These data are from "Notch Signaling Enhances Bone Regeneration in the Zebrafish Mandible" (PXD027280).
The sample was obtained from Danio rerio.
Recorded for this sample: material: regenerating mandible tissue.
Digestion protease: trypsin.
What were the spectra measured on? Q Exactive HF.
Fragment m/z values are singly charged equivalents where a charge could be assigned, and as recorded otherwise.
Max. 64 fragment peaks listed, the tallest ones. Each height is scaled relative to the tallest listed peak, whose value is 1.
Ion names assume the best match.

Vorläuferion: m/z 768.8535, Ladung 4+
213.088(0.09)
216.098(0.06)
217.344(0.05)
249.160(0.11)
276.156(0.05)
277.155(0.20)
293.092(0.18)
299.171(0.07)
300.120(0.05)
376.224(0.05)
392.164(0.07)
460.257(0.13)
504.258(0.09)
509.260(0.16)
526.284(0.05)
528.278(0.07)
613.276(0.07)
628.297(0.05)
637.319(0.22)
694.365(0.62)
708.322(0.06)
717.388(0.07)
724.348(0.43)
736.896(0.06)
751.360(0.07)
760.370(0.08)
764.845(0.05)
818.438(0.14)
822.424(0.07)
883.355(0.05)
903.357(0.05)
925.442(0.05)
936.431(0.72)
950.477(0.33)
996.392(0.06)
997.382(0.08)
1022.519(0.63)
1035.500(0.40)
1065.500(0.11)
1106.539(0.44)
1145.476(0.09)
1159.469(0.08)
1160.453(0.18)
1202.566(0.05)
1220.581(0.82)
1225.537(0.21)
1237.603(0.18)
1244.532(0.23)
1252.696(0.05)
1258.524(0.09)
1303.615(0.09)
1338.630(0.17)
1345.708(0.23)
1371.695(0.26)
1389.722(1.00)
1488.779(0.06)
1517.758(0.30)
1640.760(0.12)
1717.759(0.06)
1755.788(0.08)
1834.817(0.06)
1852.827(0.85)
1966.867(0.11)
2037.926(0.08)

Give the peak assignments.
213.088 (internal PD), 216.098 (internal QS), 300.120 (internal SPD), 460.257 (y4), 509.260 (b4), 613.276 (y11++), 628.297 (internal PDSSQL), 637.319 (b5), 694.365 (y6), 708.322 (b19+++), 724.348 (b6), 822.424 (y7), 936.431 (b8), 950.477 (y9), 1035.500 (b9), 1065.500 (y10), 1106.539 (b10), 1202.566 (b11-H2O), 1220.581 (b11), 1225.537 (y11), 1338.630 (y12), 1640.760 (y15), 1717.759 (b16-NH3), 1755.788 (y16), 1834.817 (y17-H2O), 1852.827 (y17), 1966.867 (y18), 2037.926 (y19)

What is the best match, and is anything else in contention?
RQSHQSPDVANPDSSQLC(+57.02)DGAQPHGIDR, 0.99

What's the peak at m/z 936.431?
Identity of m/z 936.431: b8 - the first 8 residues (RQSHQSPD), charge 1+.